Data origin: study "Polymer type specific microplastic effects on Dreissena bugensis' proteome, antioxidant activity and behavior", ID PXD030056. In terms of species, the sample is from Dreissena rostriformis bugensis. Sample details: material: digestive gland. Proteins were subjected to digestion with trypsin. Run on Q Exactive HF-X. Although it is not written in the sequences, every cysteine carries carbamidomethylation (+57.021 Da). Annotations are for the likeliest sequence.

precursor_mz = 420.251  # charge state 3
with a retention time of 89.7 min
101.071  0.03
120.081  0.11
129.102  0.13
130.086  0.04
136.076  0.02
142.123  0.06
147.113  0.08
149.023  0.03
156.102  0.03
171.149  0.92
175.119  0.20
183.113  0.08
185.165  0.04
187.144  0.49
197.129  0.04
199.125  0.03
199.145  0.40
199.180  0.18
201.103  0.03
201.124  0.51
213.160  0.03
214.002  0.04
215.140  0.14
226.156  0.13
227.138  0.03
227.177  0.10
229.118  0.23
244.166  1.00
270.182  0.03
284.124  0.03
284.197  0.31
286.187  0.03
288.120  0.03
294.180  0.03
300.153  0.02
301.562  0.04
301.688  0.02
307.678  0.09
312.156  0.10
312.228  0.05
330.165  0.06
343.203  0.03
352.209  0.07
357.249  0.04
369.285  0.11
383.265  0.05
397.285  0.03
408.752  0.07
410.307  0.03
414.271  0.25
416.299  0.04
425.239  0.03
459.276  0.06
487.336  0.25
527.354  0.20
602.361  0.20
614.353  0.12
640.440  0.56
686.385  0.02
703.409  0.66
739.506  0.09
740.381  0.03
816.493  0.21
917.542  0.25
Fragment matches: 703.409 (y6); 201.124 (a2); 487.336 (y4); 917.542 (y8); 229.118 (b2); 816.493 (y7); 175.119 (y1); 602.361 (y5); 312.156 (internal DIT-18); 352.209 (y6^2); 408.752 (y7^2); 330.165 (internal DIT); 459.276 (y8^2); 416.299 (y3); 425.239 (b4-18); 286.187 (y2-17); 343.203 (y6-18^2); 288.120 (internal TDA); 686.385 (y6-17); 300.153 (internal DAL); 301.688 (y5^2)
Leading candidate: IDITITDALKR
Estimated confidence: 0.99
Other contenders: none in contention
PTMs: none
Intensity explained: 33%
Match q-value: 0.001
Protein match: threonine--tRNA ligase (DPMN_048285, A0A9D4DAY6)
Position in protein: 518-528
Measured neutral mass: 1257.731 Da
Order not shown by the fragments: I1-D2, L9-K10